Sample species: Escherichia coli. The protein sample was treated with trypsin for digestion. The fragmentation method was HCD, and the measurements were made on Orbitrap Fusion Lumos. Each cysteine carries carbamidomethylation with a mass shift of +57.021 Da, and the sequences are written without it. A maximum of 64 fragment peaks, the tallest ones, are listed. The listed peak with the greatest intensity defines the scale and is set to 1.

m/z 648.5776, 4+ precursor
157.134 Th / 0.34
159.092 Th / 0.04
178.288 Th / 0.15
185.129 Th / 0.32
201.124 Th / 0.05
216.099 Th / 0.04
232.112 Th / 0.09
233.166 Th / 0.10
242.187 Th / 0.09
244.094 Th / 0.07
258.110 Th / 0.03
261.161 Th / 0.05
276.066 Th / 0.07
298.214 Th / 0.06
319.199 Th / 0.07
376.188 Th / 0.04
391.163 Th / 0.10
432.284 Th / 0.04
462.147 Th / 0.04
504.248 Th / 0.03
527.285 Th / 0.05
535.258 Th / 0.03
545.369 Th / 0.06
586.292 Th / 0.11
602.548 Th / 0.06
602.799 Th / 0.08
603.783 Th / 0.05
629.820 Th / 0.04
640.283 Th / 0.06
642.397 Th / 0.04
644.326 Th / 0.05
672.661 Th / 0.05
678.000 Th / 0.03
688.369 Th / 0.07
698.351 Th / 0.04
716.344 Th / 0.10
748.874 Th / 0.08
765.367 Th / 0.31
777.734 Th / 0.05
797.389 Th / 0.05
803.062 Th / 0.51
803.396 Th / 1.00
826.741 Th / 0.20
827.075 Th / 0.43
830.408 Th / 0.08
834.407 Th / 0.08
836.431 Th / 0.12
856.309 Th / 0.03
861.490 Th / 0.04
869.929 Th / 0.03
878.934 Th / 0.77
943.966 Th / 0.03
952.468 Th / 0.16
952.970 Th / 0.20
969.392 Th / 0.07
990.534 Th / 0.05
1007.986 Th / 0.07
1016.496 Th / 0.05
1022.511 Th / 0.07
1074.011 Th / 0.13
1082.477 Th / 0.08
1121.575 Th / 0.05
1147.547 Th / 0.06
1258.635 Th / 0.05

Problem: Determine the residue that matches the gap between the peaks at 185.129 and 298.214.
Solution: The separation is 113.085, consistent with leucine or isoleucine (L/I) at residue mass 113.084.

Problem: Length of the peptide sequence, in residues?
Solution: It has 22 residues.

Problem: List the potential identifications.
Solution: LALFDQFPYTHHMECGVLLTAK
Confidence in the match: 0.99

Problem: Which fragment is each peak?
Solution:
| m/z | ion |
|---|---|
| 319.199 | y3 +TAK |
| 432.284 | y4 +L |
| 545.369 | y5 +L |
| 861.490 | y8 +CGV |
| 990.534 | y9 +E |
| 1121.575 | y10 +M |
| 1258.635 | y11 +H |
| 629.820 | y11++ |
| 698.351 | y12++ +H |
| 748.874 | y13++ +T |
| 830.408 | y14++ +Y |
| 878.934 | y15++ +P |
| 586.292 | y15+++ |
| 952.468 | y16++ +F |
| 1016.496 | y17++ +Q |
| 678.000 | y17+++ |
| 1074.011 | y18++ +D |
| 716.344 | y18+++ |
| 1147.547 | y19++ +F |
| 765.367 | y19+++ |
| 803.062 | y20+++ +L |
| 602.548 | y20++++ |
| 826.741 | y21+++ +A |
| 185.129 | b2 +LA |
| 298.214 | b3 +L |
| 688.369 | b6 +FDQ |
| 201.124 | y2-NH3 |
| 869.929 | y15-H2O++ |
| 1007.986 | y17-NH3++ |
| 157.134 | a2 |
| 644.326 | precursor-NH3++++ |
| 216.099 | DQ-CO internal |
| 233.166 | LF-CO internal |
| 244.094 | DQ internal |
| 261.161 | LF internal |
| 376.188 | LFD internal |
| 391.163 | FDQ internal |
| 504.248 | LFDQ internal |
| 602.799 | y20++++ isotope |
| 803.396 | y20+++ isotope |
| 827.075 | y21+++ isotope |
| 952.970 | y16++ isotope |